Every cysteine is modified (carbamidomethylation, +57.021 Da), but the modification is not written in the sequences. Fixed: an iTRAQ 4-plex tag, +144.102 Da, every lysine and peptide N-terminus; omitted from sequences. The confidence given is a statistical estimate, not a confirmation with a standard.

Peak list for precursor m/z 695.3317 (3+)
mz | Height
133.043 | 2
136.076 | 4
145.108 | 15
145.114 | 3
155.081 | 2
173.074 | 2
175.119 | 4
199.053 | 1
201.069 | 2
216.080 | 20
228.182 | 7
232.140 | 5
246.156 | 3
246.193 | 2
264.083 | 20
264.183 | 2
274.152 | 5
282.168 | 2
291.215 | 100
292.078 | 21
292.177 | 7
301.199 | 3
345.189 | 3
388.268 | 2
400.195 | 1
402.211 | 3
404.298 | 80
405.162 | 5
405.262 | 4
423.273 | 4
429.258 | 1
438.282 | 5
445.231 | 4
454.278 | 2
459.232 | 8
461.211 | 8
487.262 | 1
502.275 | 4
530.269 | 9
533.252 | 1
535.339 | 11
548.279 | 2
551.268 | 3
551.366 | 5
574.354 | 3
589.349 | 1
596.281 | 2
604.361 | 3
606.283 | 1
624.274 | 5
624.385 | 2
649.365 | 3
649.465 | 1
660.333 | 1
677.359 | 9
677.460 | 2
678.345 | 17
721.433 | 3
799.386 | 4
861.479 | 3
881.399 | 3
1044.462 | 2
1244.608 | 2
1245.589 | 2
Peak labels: 136.076 -> Y immonium; 145.108 -> intact tag; 175.119 -> y1; 232.140 -> y2; 282.168 -> b1; 400.195 -> b6++; 445.231 -> b2; 606.283 -> y6; 799.386 -> b6; 881.399 -> y9; 1044.462 -> y10
Match: HYPEAGIQYSSTTTGDGR
Estimated probability: 90%
PTMs: only the fixed ones
Molecular formula: C86[13C]3H134N25[15N]O32
Cleavages seen: 8 of 17
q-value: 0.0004
Protein match: NADH dehydrogenase [ubiquinone] 1 alpha subcomplex subunit 10, mitochondrial (Ndufa10, Q99LC3)
Protein's organism: Mus musculus

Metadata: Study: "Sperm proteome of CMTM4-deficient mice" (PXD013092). Material from Mus musculus was analysed. Sample details: material: sperm; itraq mix: Cmtm4 knockout and wild type. Digestion: trypsin. The experiment used Q Exactive as its mass spectrometer.